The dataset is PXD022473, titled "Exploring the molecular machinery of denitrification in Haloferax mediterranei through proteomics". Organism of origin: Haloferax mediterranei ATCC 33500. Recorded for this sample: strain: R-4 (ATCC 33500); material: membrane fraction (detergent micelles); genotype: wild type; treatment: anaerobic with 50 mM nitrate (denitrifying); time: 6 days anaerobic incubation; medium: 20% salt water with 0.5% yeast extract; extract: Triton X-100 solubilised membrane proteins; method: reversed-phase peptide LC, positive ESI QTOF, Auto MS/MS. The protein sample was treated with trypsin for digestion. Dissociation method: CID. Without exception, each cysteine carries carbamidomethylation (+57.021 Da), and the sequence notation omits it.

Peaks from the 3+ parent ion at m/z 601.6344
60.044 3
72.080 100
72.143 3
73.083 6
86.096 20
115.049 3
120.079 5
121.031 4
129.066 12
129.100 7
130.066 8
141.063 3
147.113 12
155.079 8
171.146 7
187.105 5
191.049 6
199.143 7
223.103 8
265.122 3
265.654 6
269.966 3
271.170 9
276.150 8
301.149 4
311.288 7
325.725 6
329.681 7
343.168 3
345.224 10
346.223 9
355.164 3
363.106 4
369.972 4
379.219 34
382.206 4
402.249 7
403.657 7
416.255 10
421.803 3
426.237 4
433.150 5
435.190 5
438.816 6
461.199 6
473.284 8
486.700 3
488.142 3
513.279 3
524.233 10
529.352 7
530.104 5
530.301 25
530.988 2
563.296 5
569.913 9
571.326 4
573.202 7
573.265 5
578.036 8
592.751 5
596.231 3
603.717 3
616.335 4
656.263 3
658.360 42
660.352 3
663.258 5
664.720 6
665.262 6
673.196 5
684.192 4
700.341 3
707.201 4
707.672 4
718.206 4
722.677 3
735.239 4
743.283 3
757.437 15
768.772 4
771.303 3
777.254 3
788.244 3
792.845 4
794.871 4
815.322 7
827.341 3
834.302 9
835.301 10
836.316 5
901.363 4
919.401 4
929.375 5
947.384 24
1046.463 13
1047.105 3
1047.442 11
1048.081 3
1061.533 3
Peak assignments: 345.224 [y3 +GLR], 416.255 [y4 +A], 473.284 [y5 +G], 530.301 [y6 +G], 265.654 [y6(2+)], 658.360 [y8 +GA], 329.681 [y8(2+)], 757.437 [y9 +V], 379.219 [y9(2+)], 191.049 [b1 +[Carbamyl]-M[Oxidation]], 735.239 [b5], 834.302 [b6 +V], 947.384 [b7 +I], 1046.463 [b8 +V], 573.265 [b9(2+) +V], 271.170 [y2-17], 513.279 [y6-17], 929.375 [b7-18], 115.049 [internal-GG], 129.066 [internal-GA], 199.143 [internal-VV], 72.080 [imm(V)], 86.096 [imm(L/I)], 73.083 [imm(V) 13C]
Best hit: [Carbamyl]-M[Oxidation]YEHDVIVVGAGGAGLR (moderate)
Observed mass: 1801.881 Da